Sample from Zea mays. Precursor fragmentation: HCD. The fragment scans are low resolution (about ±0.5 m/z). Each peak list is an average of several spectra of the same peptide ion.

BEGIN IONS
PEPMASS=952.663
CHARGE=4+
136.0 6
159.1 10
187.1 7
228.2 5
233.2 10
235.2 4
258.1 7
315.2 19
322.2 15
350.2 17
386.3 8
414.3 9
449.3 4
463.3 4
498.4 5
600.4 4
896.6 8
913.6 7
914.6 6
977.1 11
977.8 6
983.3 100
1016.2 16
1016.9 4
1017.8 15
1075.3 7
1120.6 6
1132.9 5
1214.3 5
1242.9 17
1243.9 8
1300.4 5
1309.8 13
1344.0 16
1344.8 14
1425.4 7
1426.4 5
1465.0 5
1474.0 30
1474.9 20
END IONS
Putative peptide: DAAGVWYVPYSDGYDDGFDRDAHDATHYMEQIK
Assignment confidence: very high
Competing matches: none close
PTMs: none; Molecular formula: C169H231N43O57S; Matched intensity: 42%; Cleavages seen: 16 of 32; Residues the ladder does not order: D1-A2, G17-D24, A25-K33
Marked peaks: {"immonium Y": 136.0, "immonium W": 159.1, "b2": 187.1, "b3": 258.1, "b4": 315.2, "a5": 386.3, "b5": 414.3, "b6": 600.4, "y26 3+": 1016.2, "y17 2+": 1017.8, "y18 2+": 1075.3, "y9": 1120.6, "y19 2+": 1132.9, "y20 2+": 1214.3, "y21 2+": 1242.9, "y22 2+": 1300.4, "y23 2+": 1344.0, "y24 2+": 1425.4, "y25 2+": 1474.0}